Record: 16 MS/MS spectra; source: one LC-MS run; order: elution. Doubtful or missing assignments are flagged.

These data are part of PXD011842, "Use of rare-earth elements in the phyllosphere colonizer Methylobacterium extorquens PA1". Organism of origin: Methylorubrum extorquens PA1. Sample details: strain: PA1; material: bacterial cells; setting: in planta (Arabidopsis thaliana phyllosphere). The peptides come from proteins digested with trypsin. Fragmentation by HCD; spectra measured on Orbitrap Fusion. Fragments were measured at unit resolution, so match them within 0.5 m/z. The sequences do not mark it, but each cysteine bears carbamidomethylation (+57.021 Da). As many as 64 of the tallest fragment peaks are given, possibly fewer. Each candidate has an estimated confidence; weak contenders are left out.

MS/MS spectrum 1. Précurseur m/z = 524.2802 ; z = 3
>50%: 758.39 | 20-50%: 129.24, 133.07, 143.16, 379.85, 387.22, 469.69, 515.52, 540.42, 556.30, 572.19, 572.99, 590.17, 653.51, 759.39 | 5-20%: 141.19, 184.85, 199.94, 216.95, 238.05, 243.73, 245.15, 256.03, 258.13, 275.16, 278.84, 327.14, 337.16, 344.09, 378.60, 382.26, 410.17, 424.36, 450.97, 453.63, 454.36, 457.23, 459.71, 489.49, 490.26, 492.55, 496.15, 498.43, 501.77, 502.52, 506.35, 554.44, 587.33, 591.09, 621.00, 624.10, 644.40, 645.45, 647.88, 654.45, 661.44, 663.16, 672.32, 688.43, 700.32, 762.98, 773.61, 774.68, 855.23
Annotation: 129.24: y1-H2O | 199.94: b4²⁺ | 275.16: y2 | 379.85: y7²⁺ | 387.22: y3-NH3 | 459.71: y8²⁺ | 540.42: b6 | 587.33: y11²⁺ | 653.51: b7 | 654.45: b7 isotope | 661.44: y6 | 758.39: y7 | 759.39: y7 isotope
Plausible peptides: {"AKVVAALCPAEGEQK": "99%"}
PTMs: only the fixed ones
Formula: C67H115N19O22S
Explained intensity: 35%
Precursor neutral mass: 1569.819 Da

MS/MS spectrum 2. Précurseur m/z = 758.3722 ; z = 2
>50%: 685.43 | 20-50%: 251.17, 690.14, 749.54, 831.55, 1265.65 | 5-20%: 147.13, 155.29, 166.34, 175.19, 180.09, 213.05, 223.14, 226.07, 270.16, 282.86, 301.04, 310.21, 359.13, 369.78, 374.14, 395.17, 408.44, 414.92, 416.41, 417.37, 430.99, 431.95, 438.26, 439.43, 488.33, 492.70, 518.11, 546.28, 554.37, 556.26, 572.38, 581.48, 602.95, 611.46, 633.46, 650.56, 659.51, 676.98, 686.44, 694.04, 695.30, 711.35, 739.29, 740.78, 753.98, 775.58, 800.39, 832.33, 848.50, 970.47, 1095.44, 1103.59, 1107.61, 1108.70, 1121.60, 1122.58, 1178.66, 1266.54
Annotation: 175.19: y1 | 223.14: a2 | 251.17: b2 | 546.28: b5 | 554.37: y9²⁺ | 633.46: y11²⁺ | 685.43: y5 | 686.44: y5 isotope | 690.14: y12²⁺ | 749.54: p-H2O²⁺ | 800.39: y6 | 831.55: b8 | 970.47: y8 | 1107.61: y9 | 1178.66: b11 | 1265.65: y11 | 1266.54: y11 isotope
Plausible peptides: {"HLGTHGLDPYSYR": "99%"}
PTMs: none
Formula: C68H98N20O20
Explained intensity: 46%
Precursor neutral mass: 1514.730 Da

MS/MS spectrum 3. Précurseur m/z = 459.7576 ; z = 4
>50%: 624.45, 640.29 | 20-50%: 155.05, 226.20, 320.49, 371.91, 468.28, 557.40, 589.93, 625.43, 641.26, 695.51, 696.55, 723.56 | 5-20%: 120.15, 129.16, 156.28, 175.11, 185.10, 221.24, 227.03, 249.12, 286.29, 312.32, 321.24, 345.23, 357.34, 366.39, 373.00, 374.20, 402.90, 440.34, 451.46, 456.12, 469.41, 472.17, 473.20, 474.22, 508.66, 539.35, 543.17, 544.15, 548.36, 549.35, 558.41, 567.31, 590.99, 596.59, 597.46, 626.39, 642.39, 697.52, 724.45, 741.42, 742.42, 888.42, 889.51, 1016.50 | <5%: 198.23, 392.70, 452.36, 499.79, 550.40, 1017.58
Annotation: 120.15: F immonium | 129.16: a1 | 175.11: y1 | 312.32: y2 | 320.49: y8³⁺ or y5²⁺ | 371.91: y10³⁺ | 440.34: a4 | 468.28: b4 | 469.41: b4 isotope | 472.17: y3 | 473.20: y3 isotope | 499.79: y9-H2O²⁺ | 508.66: y9²⁺ | 543.17: y4 | 544.15: y4 isotope | 548.36: b11²⁺ or y10-H2O²⁺ | 557.40: y10²⁺ | 567.31: b5 | 589.93: b12-H2O²⁺ | 624.45: b6 | 625.43: b6 isotope | 640.29: y5 | 641.26: y5 isotope | 695.51: a7 | 723.56: b7 | 724.45: b7 isotope | 741.42: y6 or y14²⁺ | 888.42: y7 | 889.51: y7 isotope | 1016.50: y9
Plausible peptides: {"RVVLVGVPGAFTPACHR": "99%"}
PTMs: only the fixed ones
Formula: C82H134N26O20S
Explained intensity: 67%
Precursor neutral mass: 1835.001 Da

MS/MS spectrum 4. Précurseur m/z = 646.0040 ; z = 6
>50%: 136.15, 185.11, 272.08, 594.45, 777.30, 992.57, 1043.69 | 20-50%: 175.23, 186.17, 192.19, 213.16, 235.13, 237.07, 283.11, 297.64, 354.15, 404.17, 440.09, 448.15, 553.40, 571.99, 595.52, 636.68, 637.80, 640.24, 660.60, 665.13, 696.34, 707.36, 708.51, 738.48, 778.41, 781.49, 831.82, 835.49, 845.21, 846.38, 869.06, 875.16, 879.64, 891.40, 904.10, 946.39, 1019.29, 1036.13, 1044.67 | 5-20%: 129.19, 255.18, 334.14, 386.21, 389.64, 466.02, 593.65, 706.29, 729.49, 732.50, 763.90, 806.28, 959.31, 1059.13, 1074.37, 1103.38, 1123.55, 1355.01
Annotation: 136.15: Y immonium | 175.23: y1 | 185.11: a2 | 213.16: b2 | 297.64: y5²⁺ | 354.15: y6²⁺ | 389.64: y7²⁺ | 553.40: y10²⁺ | 594.45: y5 | 595.52: y5 isotope | 660.60: y12²⁺ | 696.34: y19³⁺ | 707.36: y6 | 708.51: y6 isotope | 732.50: b7-H2O | 879.64: y8 | 946.39: y26³⁺ | 1043.69: y19²⁺ | 1074.37: y30³⁺ | 1103.38: y31³⁺ | 1355.01: y25²⁺
Plausible peptides: {"IVYTSSVATIKPHDDGTPADETRPLTPETAIGAYKR": "90%"}
PTMs: none
Formula: C170H272N46O57
Explained intensity: 39%
Precursor neutral mass: 3869.980 Da

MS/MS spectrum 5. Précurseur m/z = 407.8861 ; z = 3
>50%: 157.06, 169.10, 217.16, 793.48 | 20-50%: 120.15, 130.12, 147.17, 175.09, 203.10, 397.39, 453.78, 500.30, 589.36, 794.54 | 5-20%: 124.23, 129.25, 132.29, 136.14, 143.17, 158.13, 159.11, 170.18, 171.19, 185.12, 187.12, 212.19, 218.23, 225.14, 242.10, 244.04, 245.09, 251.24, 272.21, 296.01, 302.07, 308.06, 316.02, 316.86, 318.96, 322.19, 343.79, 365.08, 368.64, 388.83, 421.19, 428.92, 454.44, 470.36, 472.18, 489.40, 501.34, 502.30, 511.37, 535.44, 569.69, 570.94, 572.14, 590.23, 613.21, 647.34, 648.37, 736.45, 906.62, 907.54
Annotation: 120.15: F immonium | 130.12: y1-NH3 | 147.17: y1 | 217.16: a2 | 245.09: b2 | 368.64: y6²⁺ | 397.39: y7²⁺ | 453.78: y8²⁺ | 489.40: y9²⁺ | 502.30: y4 | 589.36: y5 | 590.23: y5 isotope | 736.45: y6 | 793.48: y7 | 794.54: y7 isotope | 906.62: y8
Plausible peptides: {"IMALGFSHAFK": "99%"}
PTMs: none
Formula: C58H88N14O13S
Explained intensity: 36%
Precursor neutral mass: 1220.636 Da

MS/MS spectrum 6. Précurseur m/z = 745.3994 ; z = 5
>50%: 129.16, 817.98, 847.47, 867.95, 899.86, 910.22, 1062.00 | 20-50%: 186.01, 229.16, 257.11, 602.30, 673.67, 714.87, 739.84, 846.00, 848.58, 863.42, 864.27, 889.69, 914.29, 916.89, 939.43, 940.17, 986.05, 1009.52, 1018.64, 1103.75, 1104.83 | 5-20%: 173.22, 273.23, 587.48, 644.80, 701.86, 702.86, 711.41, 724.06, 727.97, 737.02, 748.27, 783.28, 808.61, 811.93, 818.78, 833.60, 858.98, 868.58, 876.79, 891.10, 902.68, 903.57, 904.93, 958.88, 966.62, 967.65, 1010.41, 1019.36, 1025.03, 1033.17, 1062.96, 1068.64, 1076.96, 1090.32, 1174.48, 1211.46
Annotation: 129.16: b2 | 186.01: b3 | 229.16: a4 or b6²⁺ | 257.11: b4 | 847.47: y7 | 848.58: y7 isotope | 889.69: y16²⁺ | 916.89: b30³⁺ | 939.43: y17²⁺ or y28³⁺ | 967.65: y18²⁺ | 1062.00: y20²⁺ | 1103.75: y10 or b24²⁺
Plausible peptides: {"AGGASINQAHAGVGSVSHSTGVLFDSIVGAKPTLVVYR": "90%"}
PTMs: none
Formula: C164H264N48O51
Explained intensity: 30%
Precursor neutral mass: 3721.961 Da

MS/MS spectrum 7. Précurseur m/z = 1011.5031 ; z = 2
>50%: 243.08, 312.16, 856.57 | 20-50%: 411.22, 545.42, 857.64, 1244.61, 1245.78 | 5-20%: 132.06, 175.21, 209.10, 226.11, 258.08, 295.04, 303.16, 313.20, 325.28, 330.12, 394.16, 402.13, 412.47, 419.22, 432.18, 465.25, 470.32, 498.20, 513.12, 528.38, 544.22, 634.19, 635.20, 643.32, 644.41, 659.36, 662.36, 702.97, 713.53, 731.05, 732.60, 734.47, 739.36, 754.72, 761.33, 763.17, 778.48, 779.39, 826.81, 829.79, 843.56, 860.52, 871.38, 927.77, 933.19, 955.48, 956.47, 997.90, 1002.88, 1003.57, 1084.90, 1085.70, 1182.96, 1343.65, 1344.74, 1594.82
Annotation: 175.21: y1 | 226.11: b2-NH3 | 243.08: b2 | 303.16: y2 | 312.16: b3-H2O | 330.12: b3 | 411.22: b4-H2O | 432.18: y3 | 498.20: b5-H2O | 528.38: y4-NH3 | 545.42: y4 | 662.36: b6-NH3 | 761.33: b7-NH3 | 778.48: b7 | 856.57: y7 | 857.64: y7 isotope | 955.48: y8 | 1244.61: y10 | 1245.78: y10 isotope | 1343.65: y11 | 1344.74: y11 isotope
Plausible peptides: {"NQSVSYVCEVPTILEQR": "99%"}
PTMs: only the fixed ones
Formula: C86H140N24O30S
Explained intensity: 57%
Precursor neutral mass: 2020.992 Da

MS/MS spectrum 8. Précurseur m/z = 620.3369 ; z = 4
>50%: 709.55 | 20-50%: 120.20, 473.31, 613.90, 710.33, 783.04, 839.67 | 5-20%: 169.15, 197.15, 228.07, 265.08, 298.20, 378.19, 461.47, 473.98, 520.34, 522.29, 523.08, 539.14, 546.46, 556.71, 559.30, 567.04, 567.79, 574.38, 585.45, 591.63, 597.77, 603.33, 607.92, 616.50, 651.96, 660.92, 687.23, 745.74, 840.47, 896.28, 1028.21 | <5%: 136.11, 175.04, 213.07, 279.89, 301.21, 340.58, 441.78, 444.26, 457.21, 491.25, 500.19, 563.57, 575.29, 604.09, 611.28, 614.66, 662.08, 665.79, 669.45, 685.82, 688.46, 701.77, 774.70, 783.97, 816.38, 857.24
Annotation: 120.20: F immonium | 136.11: Y immonium | 175.04: y1 | 228.07: b3 | 457.21: y4 | 473.31: y13³⁺ | 539.14: y10²⁺ | 603.33: y11²⁺ | 651.96: y12-H2O²⁺ or y17³⁺ | 660.92: y12²⁺ | 709.55: y13²⁺ | 783.04: y14²⁺ | 839.67: y15²⁺ | 896.28: y16²⁺ | 1028.21: y18²⁺
Plausible peptides: {"GGIPVTYLLFPDEGHGLVRPANR": "99%"}
PTMs: none
Formula: C113H176N32O31
Explained intensity: 48%
Precursor neutral mass: 2477.318 Da

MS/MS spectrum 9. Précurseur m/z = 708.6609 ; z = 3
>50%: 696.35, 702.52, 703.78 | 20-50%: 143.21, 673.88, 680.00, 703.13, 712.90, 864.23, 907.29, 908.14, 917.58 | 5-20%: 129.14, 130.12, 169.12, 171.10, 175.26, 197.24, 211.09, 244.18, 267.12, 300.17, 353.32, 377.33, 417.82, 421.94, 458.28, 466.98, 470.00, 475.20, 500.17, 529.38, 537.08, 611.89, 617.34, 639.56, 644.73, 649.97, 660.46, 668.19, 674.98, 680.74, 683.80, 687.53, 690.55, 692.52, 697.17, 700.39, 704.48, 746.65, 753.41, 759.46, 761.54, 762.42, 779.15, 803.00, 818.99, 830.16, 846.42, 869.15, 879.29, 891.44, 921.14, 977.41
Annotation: 143.21: a2 | 171.10: b2 | 175.26: y1 | 700.39: b7 | 702.52: p-H2O³⁺ | 712.90: y12²⁺ | 759.46: y6 | 762.42: y13²⁺ | 907.29: b17²⁺ | 917.58: y8 | 921.14: y16²⁺ | 977.41: y17²⁺
Plausible peptides: {"AVIDAMVSCMETGYANVHR": "90%"}
PTMs: only the fixed ones
Formula: C88H142N26O29S3
Explained intensity: 28%
Precursor neutral mass: 2122.961 Da

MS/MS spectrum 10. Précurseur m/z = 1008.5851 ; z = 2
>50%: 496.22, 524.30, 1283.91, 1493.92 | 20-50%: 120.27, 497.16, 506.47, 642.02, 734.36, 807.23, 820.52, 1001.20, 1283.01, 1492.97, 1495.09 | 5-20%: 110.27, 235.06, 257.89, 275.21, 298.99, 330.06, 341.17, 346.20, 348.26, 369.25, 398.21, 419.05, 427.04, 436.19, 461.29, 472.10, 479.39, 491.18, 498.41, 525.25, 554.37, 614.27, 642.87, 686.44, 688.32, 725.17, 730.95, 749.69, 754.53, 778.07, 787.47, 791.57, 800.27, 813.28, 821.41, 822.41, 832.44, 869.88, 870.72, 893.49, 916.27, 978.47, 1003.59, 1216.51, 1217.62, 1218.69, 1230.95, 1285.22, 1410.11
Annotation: 110.27: H immonium | 369.25: b4-H2O | 506.47: y4 or b5-H2O | 524.30: b5 | 525.25: b5 isotope | 642.02: y12²⁺ | 686.44: y6-H2O | 734.36: b7 | 791.57: y7 | 1283.01: y12 | 1492.97: y14
Plausible peptides: {"SVSLHPLPPAILSVVPAYR": "60%"}
Precursor neutral mass: 2015.156 Da

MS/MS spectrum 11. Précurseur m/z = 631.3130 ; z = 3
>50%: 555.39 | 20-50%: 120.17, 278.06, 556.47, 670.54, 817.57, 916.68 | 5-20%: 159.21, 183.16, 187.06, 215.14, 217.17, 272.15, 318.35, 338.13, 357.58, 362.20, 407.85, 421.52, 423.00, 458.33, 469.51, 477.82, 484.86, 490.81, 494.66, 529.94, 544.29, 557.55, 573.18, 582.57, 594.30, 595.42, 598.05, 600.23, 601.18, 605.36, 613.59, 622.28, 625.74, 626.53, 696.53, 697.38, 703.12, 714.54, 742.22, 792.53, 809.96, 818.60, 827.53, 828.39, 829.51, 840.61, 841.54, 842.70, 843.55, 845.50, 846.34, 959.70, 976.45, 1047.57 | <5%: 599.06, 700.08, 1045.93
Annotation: 120.17: F immonium | 217.17: a2 | 458.33: y4 | 555.39: y5 | 556.47: y5 isotope | 600.23: b6 | 625.74: p-H2O³⁺ | 670.54: y6 | 697.38: b8-NH3 | 714.54: b8 | 809.96: b16²⁺ | 817.57: y7 | 818.60: y7 isotope | 845.50: b9 | 916.68: y8 | 976.45: b10 | 1047.57: y9
Plausible peptides: {"MLNSGPGGMMVFDPALVR": "90%"}
PTMs: none
Formula: C82H134N22O23S3
Explained intensity: 46%
Precursor neutral mass: 1890.917 Da

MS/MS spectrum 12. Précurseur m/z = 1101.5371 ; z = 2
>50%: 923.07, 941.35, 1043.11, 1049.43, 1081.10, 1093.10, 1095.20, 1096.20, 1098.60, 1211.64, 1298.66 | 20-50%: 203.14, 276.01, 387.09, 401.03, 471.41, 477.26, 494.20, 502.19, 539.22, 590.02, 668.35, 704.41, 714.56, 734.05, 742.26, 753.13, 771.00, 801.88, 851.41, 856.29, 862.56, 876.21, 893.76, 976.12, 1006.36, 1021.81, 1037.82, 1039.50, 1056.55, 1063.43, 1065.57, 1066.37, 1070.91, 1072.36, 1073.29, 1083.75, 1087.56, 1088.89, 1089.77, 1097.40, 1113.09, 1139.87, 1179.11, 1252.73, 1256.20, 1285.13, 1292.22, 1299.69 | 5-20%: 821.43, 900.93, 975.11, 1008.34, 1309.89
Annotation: 704.41: b7 | 1211.64: y11 | 1298.66: y12 | 1299.69: y12 isotope
Plausible peptides: {"GLDSSDESISPAMLYAYAAIK": "90%"}
PTMs: none
Formula: C97H152N22O34S
Explained intensity: 10%
Precursor neutral mass: 2201.060 Da

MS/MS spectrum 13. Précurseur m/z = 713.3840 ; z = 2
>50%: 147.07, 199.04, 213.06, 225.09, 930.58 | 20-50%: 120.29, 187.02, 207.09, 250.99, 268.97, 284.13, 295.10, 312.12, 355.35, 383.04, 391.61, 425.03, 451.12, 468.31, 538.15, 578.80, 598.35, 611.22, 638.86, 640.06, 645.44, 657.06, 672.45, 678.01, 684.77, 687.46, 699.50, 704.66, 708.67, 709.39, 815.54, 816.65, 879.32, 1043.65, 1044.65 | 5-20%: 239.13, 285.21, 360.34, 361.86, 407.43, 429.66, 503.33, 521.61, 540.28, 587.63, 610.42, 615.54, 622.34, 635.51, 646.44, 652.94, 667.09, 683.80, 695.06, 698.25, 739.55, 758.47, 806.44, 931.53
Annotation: 284.13: b3 | 355.35: a4 | 468.31: a5 | 611.22: b6 | 645.44: y5 | 678.01: y12²⁺ | 704.66: p-H2O²⁺ | 758.47: y6 | 815.54: y7 | 816.65: y7 isotope | 930.58: y8 | 931.53: y8 isotope | 1043.65: y9 | 1044.65: y9 isotope
Plausible peptides: {"APDVLDGIEEVLR": "90%"}
PTMs: none
Formula: C62H104N16O22
Explained intensity: 23%
Precursor neutral mass: 1424.753 Da

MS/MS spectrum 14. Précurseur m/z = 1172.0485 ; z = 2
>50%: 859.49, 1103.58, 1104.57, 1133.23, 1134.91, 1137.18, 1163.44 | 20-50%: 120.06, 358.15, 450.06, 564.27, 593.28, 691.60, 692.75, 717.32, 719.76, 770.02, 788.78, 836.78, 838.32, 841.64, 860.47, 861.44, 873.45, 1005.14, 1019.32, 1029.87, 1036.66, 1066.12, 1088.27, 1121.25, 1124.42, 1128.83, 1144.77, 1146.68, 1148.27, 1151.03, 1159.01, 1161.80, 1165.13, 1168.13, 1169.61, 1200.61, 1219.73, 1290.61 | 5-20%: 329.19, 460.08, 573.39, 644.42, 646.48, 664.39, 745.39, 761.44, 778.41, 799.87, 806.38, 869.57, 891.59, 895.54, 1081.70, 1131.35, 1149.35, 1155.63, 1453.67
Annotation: 120.06: F immonium | 450.06: y3 | 460.08: b5-H2O | 646.48: b6-H2O | 664.39: b6 | 691.60: y6 | 692.75: y6 isotope | 745.39: y7-NH3 | 761.44: b7-NH3 | 778.41: b7 | 859.49: y8 | 860.47: y8 isotope | 873.45: b8-H2O | 891.59: b8 | 1036.66: b9-H2O | 1103.58: y10 | 1104.57: y10 isotope | 1163.44: p-H2O²⁺ | 1200.61: y11-H2O
Plausible peptides: {"ATFTGWNLYADPFPAGALCDR": "90%"}
PTMs: only the fixed ones
Formula: C107H151N27O31S
Explained intensity: 35%
Precursor neutral mass: 2342.082 Da

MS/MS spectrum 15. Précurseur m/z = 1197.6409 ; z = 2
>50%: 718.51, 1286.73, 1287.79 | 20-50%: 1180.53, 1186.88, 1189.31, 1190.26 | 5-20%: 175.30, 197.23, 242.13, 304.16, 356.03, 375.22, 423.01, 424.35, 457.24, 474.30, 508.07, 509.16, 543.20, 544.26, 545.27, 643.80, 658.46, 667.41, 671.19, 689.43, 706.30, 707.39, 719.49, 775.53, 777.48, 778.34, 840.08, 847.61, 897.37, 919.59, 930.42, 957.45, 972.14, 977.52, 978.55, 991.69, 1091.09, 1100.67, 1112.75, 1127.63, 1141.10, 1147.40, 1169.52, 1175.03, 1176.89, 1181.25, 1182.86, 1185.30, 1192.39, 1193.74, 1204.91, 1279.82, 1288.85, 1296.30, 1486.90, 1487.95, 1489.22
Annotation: 175.30: y1 | 242.13: b2 | 375.22: y3 | 474.30: b4 or y4 | 543.20: b5-H2O | 544.26: b5-NH3 | 643.80: y12²⁺ | 706.30: b6-H2O | 707.39: b6-NH3 | 718.51: y6 | 719.49: y6 isotope | 777.48: b7-H2O | 778.34: b7-NH3 | 847.61: y7 | 977.52: b9-H2O | 1100.67: y10-H2O | 1286.73: y12 | 1287.79: y12 isotope | 1486.90: y14 | 1487.95: y14 isotope
Plausible peptides: {"QLMTSYALSIPASAIEPFVSIR": "90%"}
PTMs: none
Formula: C109H176N26O32S
Explained intensity: 46%
Precursor neutral mass: 2393.267 Da

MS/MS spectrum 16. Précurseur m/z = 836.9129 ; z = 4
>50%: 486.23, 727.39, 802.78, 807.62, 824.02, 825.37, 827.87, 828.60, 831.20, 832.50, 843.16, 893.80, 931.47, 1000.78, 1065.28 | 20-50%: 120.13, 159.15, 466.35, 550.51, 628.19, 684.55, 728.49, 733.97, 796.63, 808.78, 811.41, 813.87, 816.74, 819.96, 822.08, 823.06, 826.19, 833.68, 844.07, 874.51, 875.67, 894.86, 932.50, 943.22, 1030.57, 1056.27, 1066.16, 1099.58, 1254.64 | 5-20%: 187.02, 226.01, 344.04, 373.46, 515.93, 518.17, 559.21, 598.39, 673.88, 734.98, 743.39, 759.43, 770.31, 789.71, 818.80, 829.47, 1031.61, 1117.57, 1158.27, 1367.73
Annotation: 120.13: F immonium | 466.35: b8²⁺ | 486.23: y4 | 515.93: b9²⁺ | 559.21: b10²⁺ | 598.39: b5 | 684.55: y13²⁺ | 727.39: b6 | 728.49: b6 isotope | 733.97: y14²⁺ | 743.39: y21³⁺ | 807.62: y15²⁺ | 822.08: b15-H2O²⁺ | 831.20: b15²⁺ | 832.50: p-H2O⁴⁺ | 843.16: y16²⁺ | 874.51: b7 | 875.67: b7 isotope | 893.80: y17²⁺ | 931.47: b8 | 932.50: b8 isotope | 943.22: y18²⁺ | 1000.78: y19²⁺ | 1030.57: b9 | 1031.61: b9 isotope | 1056.27: y20-H2O²⁺ | 1065.28: y20²⁺ | 1099.58: b10-H2O | 1117.57: b10 | 1158.27: y22²⁺ | 1254.64: y12 | 1367.73: y13
Plausible peptides: {"HFLAEEFGVSVEDVTAFVLGGHGDDMVPLTR": "99%"}
PTMs: none
Formula: C150H226N38O47S
Explained intensity: 57%
Precursor neutral mass: 3343.622 Da